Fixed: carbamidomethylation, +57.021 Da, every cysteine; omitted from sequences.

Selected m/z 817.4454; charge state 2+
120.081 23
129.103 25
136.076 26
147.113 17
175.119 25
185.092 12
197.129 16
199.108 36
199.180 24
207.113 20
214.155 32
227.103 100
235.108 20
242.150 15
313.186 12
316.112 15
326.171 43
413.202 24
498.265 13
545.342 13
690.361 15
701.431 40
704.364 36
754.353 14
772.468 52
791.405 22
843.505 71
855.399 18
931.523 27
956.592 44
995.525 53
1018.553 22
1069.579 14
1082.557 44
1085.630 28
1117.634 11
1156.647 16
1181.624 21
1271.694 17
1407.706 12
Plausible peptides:
1. ILPEVSPAM[Oxidation]GLYTVK (confidence 90%)
Elemental formula: C75H124N16O22S | Precursor mass error: -2.1 ppm | Explained intensity: 36% | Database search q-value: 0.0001 | Protein match: NADH dehydrogenase (FRAAL6227, Q0RCH4) | Stretches of unproven order: P3-E4, P7-V14
Peaks accounted for: {"147.113": "y(1)", "995.525": "y(9)", "498.265": "y(9)(2+)", "1082.557": "y(10)", "1181.624": "y(11)", "704.364": "y(13)(2+)", "129.103": "y(1)-18", "931.523": "y(9)-64", "1018.553": "y(10)-64", "1117.634": "y(11)-64", "199.180": "a(2)", "326.171": "internal PEV", "413.202": "internal PEVS", "136.076": "immonium Y"}

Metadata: Taxonomy: Frankia alni ACN14a. Sample conditions: strain: ACN14a. Protease: trypsin. MS used: Q Exactive.